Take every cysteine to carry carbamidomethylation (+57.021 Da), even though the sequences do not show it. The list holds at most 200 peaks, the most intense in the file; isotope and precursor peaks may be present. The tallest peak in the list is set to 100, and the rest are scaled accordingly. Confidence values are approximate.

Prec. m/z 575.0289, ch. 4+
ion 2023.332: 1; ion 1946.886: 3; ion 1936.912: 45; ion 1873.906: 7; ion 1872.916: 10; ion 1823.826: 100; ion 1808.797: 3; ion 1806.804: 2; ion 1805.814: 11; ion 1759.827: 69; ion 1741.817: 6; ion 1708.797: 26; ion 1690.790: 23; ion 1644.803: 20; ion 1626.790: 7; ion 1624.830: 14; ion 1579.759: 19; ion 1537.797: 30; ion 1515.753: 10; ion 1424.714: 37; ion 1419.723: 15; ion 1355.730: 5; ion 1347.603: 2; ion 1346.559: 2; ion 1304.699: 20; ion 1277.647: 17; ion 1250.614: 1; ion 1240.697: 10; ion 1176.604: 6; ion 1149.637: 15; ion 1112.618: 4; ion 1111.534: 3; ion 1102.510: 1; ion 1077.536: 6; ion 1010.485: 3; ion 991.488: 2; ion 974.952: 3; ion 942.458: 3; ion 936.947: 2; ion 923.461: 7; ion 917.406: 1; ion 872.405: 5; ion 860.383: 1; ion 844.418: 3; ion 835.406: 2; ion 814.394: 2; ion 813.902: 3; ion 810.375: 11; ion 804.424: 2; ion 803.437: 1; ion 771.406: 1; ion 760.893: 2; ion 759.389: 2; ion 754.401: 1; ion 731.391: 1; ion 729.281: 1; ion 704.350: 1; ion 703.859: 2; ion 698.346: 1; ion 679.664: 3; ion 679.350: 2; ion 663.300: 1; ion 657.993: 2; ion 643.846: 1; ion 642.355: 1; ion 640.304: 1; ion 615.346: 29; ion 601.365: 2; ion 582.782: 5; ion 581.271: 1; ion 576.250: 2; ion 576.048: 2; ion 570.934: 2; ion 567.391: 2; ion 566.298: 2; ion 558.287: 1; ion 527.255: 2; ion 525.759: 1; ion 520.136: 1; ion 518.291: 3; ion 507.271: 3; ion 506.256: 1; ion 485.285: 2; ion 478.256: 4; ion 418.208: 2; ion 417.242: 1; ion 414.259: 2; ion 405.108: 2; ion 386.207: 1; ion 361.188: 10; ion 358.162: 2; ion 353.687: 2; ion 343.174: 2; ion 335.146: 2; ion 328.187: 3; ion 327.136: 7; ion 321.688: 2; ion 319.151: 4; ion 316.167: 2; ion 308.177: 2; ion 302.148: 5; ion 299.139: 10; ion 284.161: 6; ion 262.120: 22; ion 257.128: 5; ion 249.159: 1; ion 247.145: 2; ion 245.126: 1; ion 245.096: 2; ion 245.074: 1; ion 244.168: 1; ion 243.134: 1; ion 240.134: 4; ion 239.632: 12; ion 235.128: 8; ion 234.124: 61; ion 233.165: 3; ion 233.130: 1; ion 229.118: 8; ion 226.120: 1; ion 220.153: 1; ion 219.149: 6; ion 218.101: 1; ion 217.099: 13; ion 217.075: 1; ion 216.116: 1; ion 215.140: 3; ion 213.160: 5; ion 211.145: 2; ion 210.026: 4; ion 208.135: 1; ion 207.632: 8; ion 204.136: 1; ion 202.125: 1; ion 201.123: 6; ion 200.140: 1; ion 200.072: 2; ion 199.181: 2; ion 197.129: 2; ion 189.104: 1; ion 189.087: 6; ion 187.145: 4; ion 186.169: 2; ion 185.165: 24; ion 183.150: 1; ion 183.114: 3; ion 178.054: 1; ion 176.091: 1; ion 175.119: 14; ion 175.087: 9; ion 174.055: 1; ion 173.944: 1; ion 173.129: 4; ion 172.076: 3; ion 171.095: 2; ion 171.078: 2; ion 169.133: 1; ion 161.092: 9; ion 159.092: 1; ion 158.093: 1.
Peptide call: NFVIDECDKVLEELDM[Oxidation]RR
ID confidence: 0.99
Mods: oxidation on M16
Chemical formula: C96H157N27O34S2
Matched intensity: 61%
Bonds covered: 13 of 17
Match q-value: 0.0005
Source protein: ATP-dependent RNA helicase SUB2 (SUB2, Q07478)
Location: 211-228
Order taken from the database: N1-F2, L11-E12, L14-D15, M16-R17
Annotation: 158.09: y1-17; 175.12: y1; 185.17: int VI-28; 186.17: int VI-28 iso1; 201.12: int ID-28; 202.13: int ID-28 iso1; 207.63: y3-64^2+; 208.14: y3-64^2+ iso1; 213.16: int VI; 215.14: int LE-28; 219.15: int FV-28; 220.15: int FV-28 iso1; 229.12: int ID; 234.12: a2; 235.13: a2 iso1; 239.63: y3^2+; 240.13: y3^2+ iso1; 243.13: int LE; 245.10: b2-17; 247.15: int FV; 262.12: b2; 321.69: y5-64^2+; 328.19: int VID; 343.17: b3-18; 353.69: y5^2+; 358.16: int IDE; 361.19: b3; 386.21: y6-64^2+; 405.11: int DEC; 414.26: y3-64; 418.21: y6^2+; 478.26: y3; 520.14: int DECD; 527.26: y12^3+; 643.85: y10-18^2+; 771.41: y6-64; 835.41: y6; 1077.54: y8; 1176.60: y9; 1240.70: y10-64; 1304.70: y10; 1355.73: y11-64; 1419.72: y11; 1515.75: y12-64; 1579.76: y12; 1644.80: y13-64; 1690.79: y13-18; 1708.80: y13; 1759.83: y14-64; 1805.81: y14-18; 1806.80: y14-18 iso1; 1823.83: y14; 1872.92: y15-64; 1873.91: y15-64 iso1; 1936.91: y15

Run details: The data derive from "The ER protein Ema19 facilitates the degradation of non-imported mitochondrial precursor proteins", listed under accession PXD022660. The study's record names Chlamydomonas reinhardtii and Saccharomyces cerevisiae. The study asks how the ER membrane protein Ema19 affects the fate of mitochondrial precursor proteins that fail to be imported in yeast. Conditions of this sample: material: cell lysate; medium: full medium with 2% glucose; extract: GFP-Trap co-immunoprecipitation, on-bead tryptic digest. Peptides were generated by digestion with trypsin. Note that the instrument was Q Exactive HF. Note that fragments of known charge are reported as if singly charged.